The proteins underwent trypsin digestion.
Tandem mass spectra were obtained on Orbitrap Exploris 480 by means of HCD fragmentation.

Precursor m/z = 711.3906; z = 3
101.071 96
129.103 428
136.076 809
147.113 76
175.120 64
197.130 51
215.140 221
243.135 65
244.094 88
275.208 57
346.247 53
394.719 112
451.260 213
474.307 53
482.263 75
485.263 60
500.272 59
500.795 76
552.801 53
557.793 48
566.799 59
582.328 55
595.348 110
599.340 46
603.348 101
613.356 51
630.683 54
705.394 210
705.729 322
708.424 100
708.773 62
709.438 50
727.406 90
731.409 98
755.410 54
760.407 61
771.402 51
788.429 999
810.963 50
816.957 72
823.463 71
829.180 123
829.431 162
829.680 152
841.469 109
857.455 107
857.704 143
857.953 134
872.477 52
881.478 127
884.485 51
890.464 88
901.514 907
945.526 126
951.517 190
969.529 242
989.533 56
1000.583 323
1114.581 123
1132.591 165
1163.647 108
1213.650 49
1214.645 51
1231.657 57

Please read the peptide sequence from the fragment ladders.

The precursor ion (m/z 711.3906, charge 3+) has a neutral mass of 2131.150 Da.

y series, read from the C-terminus, beginning at water plus a proton (19.018):
y1 147.113: +128.095 = K
y2 275.208: +128.095 = K
y3 346.247: +71.039 = A
y4 474.307: +128.060 = Q
y5 603.348: +129.041 = E
y6 731.409: +128.061 = Q
y7 788.429: +57.020 = G
y8 901.514: +113.085 = L/I
y9 1000.583: +99.069 = V
y10 1163.647: +163.064 = Y
Last y ion to whole peptide (MH+): 968.51 = a gap (residues unknown)

Reading the b ions from the N-terminus, with a proton (1.007) as the start:
b2 243.135: +242.128 = tentatively E + L/I, or K + N, order unknown
b4 500.272: +257.137 = tentatively E + K, or R + T, order unknown
b5 613.356: +113.084 = L/I
b7 841.469: +228.113 = tentatively D + L/I, or E + V, or M + P, order unknown
b8 969.529: +128.060 = Q
b9 1132.591: +163.062 = Y
b10 1231.657: +99.066 = V

These steps get as far as [242.128][257.137]L[228.113]QYVLGQEQAKK, leaving the gaps open. L = Leu or Ile.

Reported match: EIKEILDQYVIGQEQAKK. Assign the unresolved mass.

Gap 242.128 -> EI (242.127)
Gap 257.137 -> KE (257.138)
Gap 228.113 -> LD (228.111)
The whole peptide comes to 2131.152 Da, against 2131.150 measured.

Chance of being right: 90%
Peak identities:
imm. Q 101.071
y1-H2O+ 129.103
imm. Y 136.076
y1+ 147.113
a2+ 215.140
b2+ 243.135
int(DQ) 244.094
y2+ 275.208
y3+ 346.247
y7++ 394.719
y8++ 451.260
y4+ 474.307
b4-H2O+ 482.263
b8++ 485.263
b4+ 500.272
y9++ 500.795
b9-H2O++ 557.793
b9++ 566.799
y10++ 582.328
b5-H2O+ 595.348
y5+ 603.348
b5+ 613.356
y16+++ 630.683
parent-H2O+++ 705.394
parent-H2O+++ isotope 705.729
b6-H2O+ 708.424
y6+ 731.409
y13++ 760.407
y7-NH3+ 771.402
y7+ 788.429
y14++ 816.957
b7-H2O+ 823.463
b7+ 841.469
y15-H2O++ 872.477
y15++ 881.478
y8-NH3+ 884.485
y8+ 901.514
y16++ 945.526
b8-H2O+ 951.517
b8+ 969.529
y9+ 1000.583
b9-H2O+ 1114.581
b9+ 1132.591
y10+ 1163.647
b10-H2O+ 1213.650
b10-NH3+ 1214.645
b10+ 1231.657